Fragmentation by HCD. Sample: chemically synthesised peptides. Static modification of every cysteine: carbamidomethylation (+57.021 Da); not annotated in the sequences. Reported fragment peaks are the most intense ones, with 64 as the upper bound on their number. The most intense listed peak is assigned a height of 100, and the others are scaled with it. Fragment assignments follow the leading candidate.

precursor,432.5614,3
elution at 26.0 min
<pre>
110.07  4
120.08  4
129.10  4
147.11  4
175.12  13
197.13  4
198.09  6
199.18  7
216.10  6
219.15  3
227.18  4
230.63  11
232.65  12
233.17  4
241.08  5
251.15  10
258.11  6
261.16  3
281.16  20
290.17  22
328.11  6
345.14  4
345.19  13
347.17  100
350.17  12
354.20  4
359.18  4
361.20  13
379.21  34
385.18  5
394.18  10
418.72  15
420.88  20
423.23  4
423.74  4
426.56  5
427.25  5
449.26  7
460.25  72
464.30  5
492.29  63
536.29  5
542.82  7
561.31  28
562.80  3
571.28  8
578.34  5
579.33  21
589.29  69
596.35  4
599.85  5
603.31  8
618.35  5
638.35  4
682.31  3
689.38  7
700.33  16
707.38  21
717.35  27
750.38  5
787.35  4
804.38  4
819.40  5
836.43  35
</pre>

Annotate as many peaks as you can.
175.12 → y1+
347.17 → y3+
460.25 → y4+
230.63 → y4++
589.29 → y5+
717.35 → y6+
359.18 → y6++
804.38 → y7+
251.15 → b2+
379.21 → b3+
492.29 → b4+
579.33 → b5+
290.17 → b5++
707.38 → b6+
836.43 → b7+
418.72 → b7++
571.28 → y5-H2O+
700.33 → y6-NH3+
350.17 → y6-H2O++
787.35 → y7-NH3+
394.18 → y7-NH3++
361.20 → b3-H2O+
561.31 → b5-H2O+
281.16 → b5-H2O++
689.38 → b6-H2O+
345.19 → b6-H2O++
819.40 → b7-NH3+
464.30 → a4+
426.56 → precursor-H2O+++
198.09 → SQ-H2O internal
216.10 → SQ internal
258.11 → QE internal
345.14 → SQE internal
110.07 → immonium H

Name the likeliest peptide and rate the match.
1) HLQISQEIGDR [very strong, 99%]

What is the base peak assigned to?
The ion y3+ accounts for m/z 347.17: the last 3 residues (GDR), charge 1+.